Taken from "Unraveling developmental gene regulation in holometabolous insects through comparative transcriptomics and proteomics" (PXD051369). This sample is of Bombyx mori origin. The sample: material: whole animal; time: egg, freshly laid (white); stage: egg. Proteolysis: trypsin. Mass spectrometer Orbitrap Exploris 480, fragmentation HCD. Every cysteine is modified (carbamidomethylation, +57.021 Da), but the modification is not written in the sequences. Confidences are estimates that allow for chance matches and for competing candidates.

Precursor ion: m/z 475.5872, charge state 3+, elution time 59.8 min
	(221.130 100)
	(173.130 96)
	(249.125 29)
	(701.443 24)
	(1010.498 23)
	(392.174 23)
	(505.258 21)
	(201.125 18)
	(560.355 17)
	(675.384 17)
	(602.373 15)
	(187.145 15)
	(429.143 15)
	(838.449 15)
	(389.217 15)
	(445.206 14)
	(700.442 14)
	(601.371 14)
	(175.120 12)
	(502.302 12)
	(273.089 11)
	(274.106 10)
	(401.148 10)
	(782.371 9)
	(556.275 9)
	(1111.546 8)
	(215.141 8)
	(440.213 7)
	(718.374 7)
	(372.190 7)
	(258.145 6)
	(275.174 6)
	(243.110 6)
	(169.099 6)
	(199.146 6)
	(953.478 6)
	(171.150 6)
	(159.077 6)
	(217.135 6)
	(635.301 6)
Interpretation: SILTGDYDSAVRK
ID confidence: confident, 99%
Molecular formula: C61H101N17O22
Precursor mass error: +6.4 ppm
Intensity explained: 34%
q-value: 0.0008
What each peak is: [(173.13, "a(2)"), (201.13, "b(2)"), (258.15, "internal SAV"), (274.11, "internal TGD"), (556.28, "y(10)^2"), (560.36, "y(5)"), (675.38, "y(6)"), (838.45, "y(7)"), (953.48, "y(8)"), (1010.50, "y(9)"), (1111.55, "y(10)")]